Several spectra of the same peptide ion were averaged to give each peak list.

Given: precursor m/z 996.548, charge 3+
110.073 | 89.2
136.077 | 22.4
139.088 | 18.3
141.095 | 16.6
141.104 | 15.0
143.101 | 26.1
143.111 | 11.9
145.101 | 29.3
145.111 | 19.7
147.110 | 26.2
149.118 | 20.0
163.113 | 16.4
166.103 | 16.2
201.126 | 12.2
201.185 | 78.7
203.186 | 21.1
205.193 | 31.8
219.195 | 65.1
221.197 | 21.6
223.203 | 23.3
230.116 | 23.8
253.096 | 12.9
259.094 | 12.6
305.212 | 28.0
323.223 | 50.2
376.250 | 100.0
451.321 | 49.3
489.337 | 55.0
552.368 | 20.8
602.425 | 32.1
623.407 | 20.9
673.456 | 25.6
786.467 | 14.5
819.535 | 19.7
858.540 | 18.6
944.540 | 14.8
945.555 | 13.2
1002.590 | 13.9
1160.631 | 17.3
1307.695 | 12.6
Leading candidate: [iTRAQ8plex]-ALLAGQSGISLIDHFDTSAYATK[iTRAQ8plex]
Match confidence: firm
Modifications: an iTRAQ 8-plex tag on the N-terminus and an iTRAQ 8-plex tag on K23
Molecular formula: C120[13C]14H215N33[15N]2O41
Intensity explained: 50%
Cleavages seen: 14 of 22
Protein: 3-oxoacyl-[acyl-carrier-protein] synthase 2 (fabF, P0AAI5)
Position in protein: 27-49
Organism: Escherichia coli
Residues the ladder does not order: G5-Q6, I9-H14, D16-T17, S18-A19
What each peak is:
b1	376.250
H immonium	110.073
b2	489.337
y1	451.321
b3	602.425
intact tag	305.212
b4	673.456
Y immonium	136.077
y3	623.407
y2	552.368
b6	858.540
y8	1160.631
y6	944.540
y4	786.467
b8	1002.590
b7	945.555
internal DH	253.096
y9	1307.695
internal IS	201.126

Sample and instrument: Species sampled: Escherichia coli. The method of fragmentation was HCD.